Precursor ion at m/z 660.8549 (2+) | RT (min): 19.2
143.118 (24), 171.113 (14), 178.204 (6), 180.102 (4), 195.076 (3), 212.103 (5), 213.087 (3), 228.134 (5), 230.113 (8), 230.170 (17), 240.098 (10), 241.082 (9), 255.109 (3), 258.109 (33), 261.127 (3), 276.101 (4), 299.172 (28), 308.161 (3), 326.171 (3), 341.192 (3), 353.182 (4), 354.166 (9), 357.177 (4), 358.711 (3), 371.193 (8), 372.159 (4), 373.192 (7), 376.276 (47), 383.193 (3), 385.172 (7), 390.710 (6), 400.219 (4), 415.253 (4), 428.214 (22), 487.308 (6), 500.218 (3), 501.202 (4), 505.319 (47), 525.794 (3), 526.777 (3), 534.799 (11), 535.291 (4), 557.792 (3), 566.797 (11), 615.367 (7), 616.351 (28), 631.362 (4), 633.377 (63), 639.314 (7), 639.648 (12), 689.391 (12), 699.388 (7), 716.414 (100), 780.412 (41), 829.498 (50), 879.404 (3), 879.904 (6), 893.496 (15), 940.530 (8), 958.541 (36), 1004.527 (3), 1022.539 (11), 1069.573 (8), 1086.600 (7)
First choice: AVQEIM[+15.9949]QEK[+229.1629]
Match confidence: confident
Modified residues: oxidation on M6 and a TMT 6/10/11-plex tag on K9
Monoisotopic mass: 1319.6958 Da
Explained intensity: 80%
Backbone bonds with an ion: 7 of 8
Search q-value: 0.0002
Protein: Trifunctional purine biosynthetic protein adenosine-3 (Gart, Q64737)
Protein positions: 170-178
Neutral mass: 1319.695 Da
Stretches of unproven order: A1-V2
Fragment annotation:
143.118 24 a2
171.113 14 b2
178.204 6 none
180.102 4 none
195.076 3 none
212.103 5 none
213.087 3 none
228.134 5 internal VQ
230.113 8 internal QE-CO
230.170 17 intact tag
240.098 10 internal QE-H2O
241.082 9 none
255.109 3 none
258.109 33 internal QE
261.127 3 internal IM[+15.9949]
276.101 4 internal M[+15.9949]Q
299.172 28 b3
308.161 3 none
326.171 3 none
341.192 3 none
353.182 4 internal QEI-H2O
354.166 9 none
357.177 4 internal VQE
358.711 3 y4-CH4SO(2+)
371.193 8 internal QEI
372.159 4 none
373.192 7 none
376.276 47 y1
383.193 3 none
385.172 7 none
390.710 6 y4(2+)
400.219 4 a4
415.253 4 none
428.214 22 b4
487.308 6 y2-H2O
500.218 3 none
501.202 4 none
505.319 47 y2
525.794 3 none
526.777 3 none
534.799 11 none
535.291 4 none
557.792 3 none
566.797 11 y7-H2O(2+)
615.367 7 y3-H2O
616.351 28 y3-NH3
631.362 4 none
633.377 63 y3
639.314 7 none
639.648 12 none
689.391 12 none
699.388 7 none
716.414 100 y4-CH4SO
780.412 41 y4
829.498 50 y5-CH4SO
879.404 3 none
879.904 6 none
893.496 15 y5
940.530 8 none
958.541 36 y6-CH4SO
1004.527 3 y6-H2O
1022.539 11 y6
1069.573 8 none
1086.600 7 y7-CH4SO

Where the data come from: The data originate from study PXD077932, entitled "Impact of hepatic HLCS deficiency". The biological source of the sample is Mus musculus. The protease used was trypsin. Tandem mass spectra were obtained on Orbitrap Fusion Lumos by means of HCD fragmentation.